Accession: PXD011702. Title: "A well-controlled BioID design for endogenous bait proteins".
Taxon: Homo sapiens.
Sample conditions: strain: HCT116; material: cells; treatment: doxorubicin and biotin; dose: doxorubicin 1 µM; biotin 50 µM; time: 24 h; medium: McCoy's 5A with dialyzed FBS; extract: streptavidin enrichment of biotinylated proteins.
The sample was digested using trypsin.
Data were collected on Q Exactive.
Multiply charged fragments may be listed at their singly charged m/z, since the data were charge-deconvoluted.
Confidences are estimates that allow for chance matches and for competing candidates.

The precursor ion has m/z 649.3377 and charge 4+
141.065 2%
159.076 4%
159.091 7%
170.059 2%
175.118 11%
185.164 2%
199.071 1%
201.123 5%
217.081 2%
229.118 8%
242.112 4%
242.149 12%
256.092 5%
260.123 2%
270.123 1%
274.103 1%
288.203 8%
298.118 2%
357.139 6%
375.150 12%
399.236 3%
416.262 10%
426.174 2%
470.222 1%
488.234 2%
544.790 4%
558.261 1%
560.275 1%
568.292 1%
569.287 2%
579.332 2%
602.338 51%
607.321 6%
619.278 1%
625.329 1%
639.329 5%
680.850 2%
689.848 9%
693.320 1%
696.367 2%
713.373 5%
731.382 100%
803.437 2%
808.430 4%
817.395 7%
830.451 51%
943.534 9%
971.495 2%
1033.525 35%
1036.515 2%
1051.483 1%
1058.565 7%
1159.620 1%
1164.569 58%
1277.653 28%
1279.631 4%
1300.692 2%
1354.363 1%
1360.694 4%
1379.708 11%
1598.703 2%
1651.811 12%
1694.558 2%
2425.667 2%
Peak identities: int(TG-H2O) 141.065; int(TG) 159.076; Imm-W 159.091; y1+ 175.118; int(TD-H2O) 199.071; int(VT) 201.123; int(TD) 217.081; int(VE) 229.118; int(TGT-H2O) 242.112; b2+ 242.149; int(GTD-H2O) 256.092; int(TGT) 260.123; int(GTD) 274.103; y2+ 288.203; int(TGTD) 375.150; y3-NH3+ 399.236; y3+ 416.262; int(PVTEM) 558.261; y4+ 602.338; b5+ 607.321; b11++ 639.329; b12-H2O++ 680.850; b12++ 689.848; y5-H2O+ 713.373; y5+ 731.382; b7+ 803.437; b15-H2O++ 817.395; y6+ 830.451; y7+ 943.534; b9+ 1033.525; y8+ 1058.565; y9+ 1159.620; b10+ 1164.569; b11+ 1277.653; b12-H2O+ 1360.694; b15+ 1651.811
Likeliest peptide: LQVEHPVTEMITGTDLVEWQLR, probability 99%
Modified residues: none; Molecular formula: C115H184N30O36S; Share of listed intensity explained: 88%; From protein: Methylcrotonoyl-CoA carboxylase subunit alpha, mitochondrial (MCCC1, Q96RQ3); Taxon: Homo sapiens